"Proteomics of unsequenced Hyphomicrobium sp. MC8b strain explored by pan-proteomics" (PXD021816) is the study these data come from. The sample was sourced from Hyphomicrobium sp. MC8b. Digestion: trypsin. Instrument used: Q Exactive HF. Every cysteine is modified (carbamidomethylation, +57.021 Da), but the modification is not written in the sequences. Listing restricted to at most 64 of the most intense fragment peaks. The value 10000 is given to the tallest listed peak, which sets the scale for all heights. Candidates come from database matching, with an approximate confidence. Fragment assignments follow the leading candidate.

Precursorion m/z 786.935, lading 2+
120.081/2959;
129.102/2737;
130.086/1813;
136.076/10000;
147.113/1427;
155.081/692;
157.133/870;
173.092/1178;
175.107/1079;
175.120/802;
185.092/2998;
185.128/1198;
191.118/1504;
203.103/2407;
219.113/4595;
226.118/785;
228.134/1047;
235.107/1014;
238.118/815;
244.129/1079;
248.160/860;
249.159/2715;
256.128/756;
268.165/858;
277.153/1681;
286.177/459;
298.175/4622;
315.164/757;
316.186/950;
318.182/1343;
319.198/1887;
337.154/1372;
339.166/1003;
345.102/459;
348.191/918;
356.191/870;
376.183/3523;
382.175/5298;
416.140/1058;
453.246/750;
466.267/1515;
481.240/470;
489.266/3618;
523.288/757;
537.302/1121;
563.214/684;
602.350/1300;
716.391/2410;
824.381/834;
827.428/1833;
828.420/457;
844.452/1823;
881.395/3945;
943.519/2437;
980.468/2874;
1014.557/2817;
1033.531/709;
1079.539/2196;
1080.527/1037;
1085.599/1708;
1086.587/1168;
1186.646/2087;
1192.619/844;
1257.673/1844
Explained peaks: 129.102 y1-H2O, 130.086 y1-NH3, 147.113 y1, 175.107 a2, 185.092 b2-H2O, 203.103 b2, 228.134 int LGG, 244.129 y2-H2O, 268.165 int TIA-H2O, 286.177 int TIA, 298.175 b3-H2O, 315.164 int ATAA, 316.186 b3, 356.191 int QNI, 376.183 y4, 489.266 y5, 602.350 y6, 716.391 y7, 827.428 y8-NH3, 844.452 y8, 943.519 y9, 1014.557 y10, 1085.599 y11, 1186.646 y12, 1257.673 y13
Sequence: TTIATAAVQNILGGDK
ID confidence: 99%
Close rivals: none in contention
PTMs: none
Calculated monoisotopic mass: 1571.8519 Da
Bond coverage: 12 of 15
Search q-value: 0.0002
Neutral mass: 1571.855 Da